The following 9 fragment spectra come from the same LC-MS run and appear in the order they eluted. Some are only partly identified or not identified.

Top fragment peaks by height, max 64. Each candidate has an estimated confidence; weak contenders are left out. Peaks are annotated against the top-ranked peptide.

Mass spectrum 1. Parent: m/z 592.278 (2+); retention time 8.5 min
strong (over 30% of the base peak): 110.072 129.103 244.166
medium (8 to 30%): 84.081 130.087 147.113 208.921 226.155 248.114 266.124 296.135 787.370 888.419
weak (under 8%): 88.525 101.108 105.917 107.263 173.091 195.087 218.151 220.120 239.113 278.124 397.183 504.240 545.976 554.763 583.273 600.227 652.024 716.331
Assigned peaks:
84.08	imm(K-NH3)
101.11	imm(K)
110.07	imm(H)
129.10	y1-H2O
130.09	y1-NH3
147.11	y1
173.09	TA internal
195.09	GH internal
226.16	y2-H2O
239.11	HT internal
244.17	y2
278.12	b3-H2O
296.14	b3
397.18	b4
504.24	y10-H2O²⁺
583.27	precursor-H2O²⁺
716.33	y7
787.37	y8
888.42	y9
Assignment: TGHTAGPC[+57.0215]SAPK (85%); something unlisted (15%)

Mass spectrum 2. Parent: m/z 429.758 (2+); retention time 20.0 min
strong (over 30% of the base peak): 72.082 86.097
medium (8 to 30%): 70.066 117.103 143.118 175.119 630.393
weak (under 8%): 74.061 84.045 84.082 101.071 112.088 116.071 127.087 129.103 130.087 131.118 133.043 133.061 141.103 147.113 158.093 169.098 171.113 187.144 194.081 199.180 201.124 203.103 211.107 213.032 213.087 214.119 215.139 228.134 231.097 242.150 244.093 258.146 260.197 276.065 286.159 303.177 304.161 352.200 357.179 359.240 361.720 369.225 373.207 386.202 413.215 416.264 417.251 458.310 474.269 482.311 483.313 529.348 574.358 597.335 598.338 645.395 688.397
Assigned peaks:
72.08	imm(V)
74.06	imm(T)
84.05	imm(E-H2O)
86.10	imm(L/I)
112.09	imm(R-NH3)
143.12	a2
158.09	y1-NH3
171.11	b2
175.12	y1
201.12	VT internal
203.10	TE-CO internal
213.09	TE-H2O internal
231.10	TE internal
359.24	y3
458.31	y4
688.40	y6
Assignment: AVTEVLAR (30%); something unlisted (70%)

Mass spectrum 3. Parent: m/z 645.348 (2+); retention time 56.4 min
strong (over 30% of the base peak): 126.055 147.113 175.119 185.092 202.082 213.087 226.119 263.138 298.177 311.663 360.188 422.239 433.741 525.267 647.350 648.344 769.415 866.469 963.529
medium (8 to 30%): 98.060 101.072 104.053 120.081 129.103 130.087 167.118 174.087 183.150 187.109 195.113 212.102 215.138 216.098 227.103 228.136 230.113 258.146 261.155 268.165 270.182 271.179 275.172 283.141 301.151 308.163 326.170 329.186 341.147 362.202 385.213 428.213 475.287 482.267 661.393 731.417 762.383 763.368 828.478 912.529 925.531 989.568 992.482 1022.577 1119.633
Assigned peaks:
101.07	imm(Q)
129.10	y1-H2O
130.09	y1-NH3
147.11	y1
174.09	a2
187.11	y2-NH3
202.08	b2
261.16	y3
283.14	b3-H2O
301.15	b3
362.20	y4
475.29	y5
661.39	y7
989.57	y10
Assignment: NSVSQISVLTGGK (85%); DPLPPPGLTPER at M+1 (5%)

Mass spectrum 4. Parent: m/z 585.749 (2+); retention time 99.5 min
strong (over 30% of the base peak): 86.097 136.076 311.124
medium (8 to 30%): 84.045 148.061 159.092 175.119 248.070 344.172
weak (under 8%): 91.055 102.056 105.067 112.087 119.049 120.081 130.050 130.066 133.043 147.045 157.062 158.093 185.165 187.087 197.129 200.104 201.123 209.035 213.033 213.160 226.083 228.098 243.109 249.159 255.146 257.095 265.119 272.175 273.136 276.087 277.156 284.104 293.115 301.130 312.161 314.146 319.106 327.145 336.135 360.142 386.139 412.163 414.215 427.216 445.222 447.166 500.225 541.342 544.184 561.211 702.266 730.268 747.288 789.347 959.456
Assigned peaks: no ion series assigned
Assignment: unidentified

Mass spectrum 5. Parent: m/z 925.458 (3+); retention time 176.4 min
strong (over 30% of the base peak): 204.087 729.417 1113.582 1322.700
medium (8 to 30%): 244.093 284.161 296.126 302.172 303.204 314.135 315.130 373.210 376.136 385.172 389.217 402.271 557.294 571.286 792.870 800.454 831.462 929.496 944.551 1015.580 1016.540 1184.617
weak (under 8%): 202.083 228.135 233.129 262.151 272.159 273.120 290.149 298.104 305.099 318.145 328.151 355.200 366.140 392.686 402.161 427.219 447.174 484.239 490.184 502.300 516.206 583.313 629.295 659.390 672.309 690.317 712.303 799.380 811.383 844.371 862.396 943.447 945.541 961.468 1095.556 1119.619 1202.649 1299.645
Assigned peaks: no ion series assigned
Assignment: no confident match
Some peaks fit a peptide that may have been co-isolated: GDGPYSLTAVINSAQDAPSEAPTEVGVK, 3+, precursor 925.13. Ions: y3 303.20, y4 402.27, y7 729.42, y8 800.45, b9 862.40, y9 929.50, b10 961.47, y11 1113.58, y12 1184.62, y13 1299.65

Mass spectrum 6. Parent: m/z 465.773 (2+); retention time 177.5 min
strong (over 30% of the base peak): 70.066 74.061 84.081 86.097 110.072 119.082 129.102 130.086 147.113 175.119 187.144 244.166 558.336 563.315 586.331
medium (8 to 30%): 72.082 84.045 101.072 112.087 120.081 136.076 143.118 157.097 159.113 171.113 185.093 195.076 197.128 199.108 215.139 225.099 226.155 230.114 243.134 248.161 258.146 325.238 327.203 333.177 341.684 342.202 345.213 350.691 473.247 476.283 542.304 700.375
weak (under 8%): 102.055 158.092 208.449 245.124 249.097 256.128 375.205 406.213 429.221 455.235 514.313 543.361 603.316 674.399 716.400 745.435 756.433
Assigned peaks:
70.07	imm(P)
72.08	imm(V)
74.06	a1
84.05	imm(E-H2O)
84.08	imm(K-NH3)
86.10	imm(L/I)
102.06	imm(E)
129.10	y1-H2O
130.09	y1-NH3
147.11	y1
187.14	a2
197.13	b2-H2O
215.14	b2
226.16	y2-H2O
244.17	y2
342.20	IEV internal
375.21	y3
603.32	y5
716.40	y6
Assignment: TLIEVMPK (75%); something unlisted (25%)

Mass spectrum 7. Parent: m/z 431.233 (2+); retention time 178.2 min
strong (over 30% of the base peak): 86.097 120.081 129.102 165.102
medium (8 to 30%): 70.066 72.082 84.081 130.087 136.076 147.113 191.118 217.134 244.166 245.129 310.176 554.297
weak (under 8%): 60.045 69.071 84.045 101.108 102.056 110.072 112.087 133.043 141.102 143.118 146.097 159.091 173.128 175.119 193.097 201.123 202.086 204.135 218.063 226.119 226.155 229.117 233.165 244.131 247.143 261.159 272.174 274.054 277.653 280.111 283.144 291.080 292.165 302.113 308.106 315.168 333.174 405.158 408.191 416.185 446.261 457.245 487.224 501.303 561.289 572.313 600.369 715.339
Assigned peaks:
60.05	a1
84.08	imm(K-NH3)
86.10	imm(L/I)
101.11	imm(K)
112.09	imm(R-NH3)
129.10	y1-H2O
130.09	y1-NH3
147.11	y1
244.13	y2-H2O
416.19	b4
446.26	y4
487.22	b5
561.29	y5
715.34	b7
Assignment: SRGDALDK (60%); something unlisted (40%)

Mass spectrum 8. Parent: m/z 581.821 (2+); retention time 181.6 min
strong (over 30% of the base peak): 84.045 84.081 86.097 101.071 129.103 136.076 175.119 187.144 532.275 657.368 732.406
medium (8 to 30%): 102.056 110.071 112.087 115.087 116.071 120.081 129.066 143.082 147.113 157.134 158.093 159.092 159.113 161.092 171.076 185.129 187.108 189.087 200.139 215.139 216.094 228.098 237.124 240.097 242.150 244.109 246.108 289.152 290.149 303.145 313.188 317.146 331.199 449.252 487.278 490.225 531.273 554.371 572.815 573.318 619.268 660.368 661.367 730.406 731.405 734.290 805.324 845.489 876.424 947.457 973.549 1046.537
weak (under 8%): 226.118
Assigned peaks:
84.05	imm(Q-NH3)
101.07	imm(Q)
112.09	imm(R-NH3)
136.08	imm(Y)
158.09	y1-NH3
159.11	a2
175.12	y1
187.11	b2
572.82	precursor-H2O²⁺
573.32	precursor-NH3²⁺
657.37	y6
1046.54	y9-NH3
Assignment: VSYRPTQVGR (50%); something unlisted (50%)

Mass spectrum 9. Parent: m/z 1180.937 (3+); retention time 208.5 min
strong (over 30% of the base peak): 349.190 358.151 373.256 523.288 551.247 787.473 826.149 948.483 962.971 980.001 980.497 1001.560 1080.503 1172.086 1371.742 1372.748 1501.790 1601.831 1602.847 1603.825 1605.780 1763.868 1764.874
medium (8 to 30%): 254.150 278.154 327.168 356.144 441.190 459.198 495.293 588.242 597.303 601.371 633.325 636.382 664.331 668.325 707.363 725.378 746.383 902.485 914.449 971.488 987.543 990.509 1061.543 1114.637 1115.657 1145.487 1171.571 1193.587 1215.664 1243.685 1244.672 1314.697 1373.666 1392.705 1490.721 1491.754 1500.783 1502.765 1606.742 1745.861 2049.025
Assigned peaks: no ion series assigned
Assignment: none found

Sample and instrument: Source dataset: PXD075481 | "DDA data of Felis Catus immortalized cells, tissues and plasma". Species of origin: Felis catus. The sample: material: brain tissue; health: healthy. Proteolytic enzyme: trypsin. Peptides were fragmented with HCD and the spectra were recorded on Q Exactive HF.